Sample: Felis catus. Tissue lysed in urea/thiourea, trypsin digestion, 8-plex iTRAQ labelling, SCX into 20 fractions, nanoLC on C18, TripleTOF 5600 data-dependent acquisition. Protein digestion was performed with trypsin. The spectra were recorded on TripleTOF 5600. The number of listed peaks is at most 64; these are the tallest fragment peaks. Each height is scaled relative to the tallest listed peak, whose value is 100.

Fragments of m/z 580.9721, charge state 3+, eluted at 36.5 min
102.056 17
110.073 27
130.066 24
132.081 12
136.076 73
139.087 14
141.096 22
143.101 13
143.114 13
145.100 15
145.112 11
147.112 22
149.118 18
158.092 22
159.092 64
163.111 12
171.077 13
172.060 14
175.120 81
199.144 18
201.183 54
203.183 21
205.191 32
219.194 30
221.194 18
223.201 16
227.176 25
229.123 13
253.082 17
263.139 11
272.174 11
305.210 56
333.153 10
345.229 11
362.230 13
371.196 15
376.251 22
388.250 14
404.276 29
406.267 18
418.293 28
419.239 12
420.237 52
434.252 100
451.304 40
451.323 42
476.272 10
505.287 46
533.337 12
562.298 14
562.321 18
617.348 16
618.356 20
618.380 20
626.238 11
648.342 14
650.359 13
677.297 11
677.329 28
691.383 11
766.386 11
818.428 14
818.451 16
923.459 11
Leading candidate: [iTRAQ8plex]-AEIAEFVASENTR
Match probability: 99%
Elemental formula: C68[13C]7H121N20[15N]O26
Calculated monoisotopic mass: 1739.8997 Da
Intensity explained: 18%
Bond coverage: 6 of 12
From protein: Immunoglobulin mu DNA binding protein 2 (A0ABI8ASC9)
Position in protein: 363-375
Measured neutral mass: 1739.894 Da
Order not shown by the fragments: A4-E5, F6-V7, A8-T12
Peak labels: immonium E at 102.056 | y1-NH3 at 158.092 | y1 at 175.120 | b1 at 376.251 | b2 at 505.287 | b3 at 618.380 | y6 at 677.329 | b5 at 818.451 | y8 at 923.459